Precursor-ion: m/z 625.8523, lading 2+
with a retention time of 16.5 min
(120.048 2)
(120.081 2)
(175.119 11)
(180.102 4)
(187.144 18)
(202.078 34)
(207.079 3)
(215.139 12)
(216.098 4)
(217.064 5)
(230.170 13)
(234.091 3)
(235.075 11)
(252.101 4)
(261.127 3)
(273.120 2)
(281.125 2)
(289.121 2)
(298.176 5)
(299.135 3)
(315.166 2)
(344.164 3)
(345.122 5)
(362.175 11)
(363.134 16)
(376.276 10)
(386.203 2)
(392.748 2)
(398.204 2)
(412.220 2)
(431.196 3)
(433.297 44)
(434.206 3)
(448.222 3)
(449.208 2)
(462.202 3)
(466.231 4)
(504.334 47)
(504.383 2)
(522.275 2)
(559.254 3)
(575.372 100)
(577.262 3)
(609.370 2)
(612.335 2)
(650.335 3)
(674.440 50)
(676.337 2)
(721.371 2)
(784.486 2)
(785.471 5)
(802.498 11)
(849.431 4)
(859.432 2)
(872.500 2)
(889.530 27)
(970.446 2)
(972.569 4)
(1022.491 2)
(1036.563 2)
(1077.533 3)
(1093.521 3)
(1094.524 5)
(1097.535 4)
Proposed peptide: TLM[Oxidation]SQVAAGK[TMT6plex] (confident)
Monoisotopic mass: 1249.6903 Da | Mass error: -0.2 ppm | Explained intensity: 78% | Cleavages seen: 8 of 9 | Observed mass: 1249.690 Da | Residues whose order the peaks leave open: T1-L2
Peak annotations: 376.276 y1 | 433.297 y2 | 504.334 y3 | 575.372 y4 | 674.440 y5 | 802.498 y6 | 889.530 y7 | 1036.563 y8 | 215.139 b2 | 362.175 b3 | 449.208 b4 | 577.262 b5 | 676.337 b6 | 785.471 y6-NH3 | 872.500 y7-NH3 | 972.569 y8-CH4SO | 298.176 b3-CH4SO | 344.164 b3-H2O | 431.196 b4-H2O | 559.254 b5-H2O | 612.335 b6-CH4SO | 187.144 a2 | 207.079 int(M[Oxidation]S-CO) | 216.098 int(SQ) | 217.064 int(M[Oxidation]S-H2O) | 235.075 int(M[Oxidation]S) | 261.127 int(LM[Oxidation]) | 315.166 int(SQV) | 345.122 int(M[Oxidation]SQ-H2O) | 363.134 int(M[Oxidation]SQ) | 386.203 int(SQVA) | 462.202 int(M[Oxidation]SQV) | 230.170 whole tag

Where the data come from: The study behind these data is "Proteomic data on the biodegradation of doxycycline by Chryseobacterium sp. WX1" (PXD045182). The sample analysed here came from Chryseobacterium sp. P567. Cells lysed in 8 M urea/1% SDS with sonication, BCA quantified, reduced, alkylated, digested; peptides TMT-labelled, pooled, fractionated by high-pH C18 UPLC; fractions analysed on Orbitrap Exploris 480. Conditions of this sample: strain: WX1; material: cells; time: 24 h; medium: doxycycline degradation medium. The protein sample was treated with trypsin for digestion. Instrument: Orbitrap Exploris 480 (fragmentation by HCD).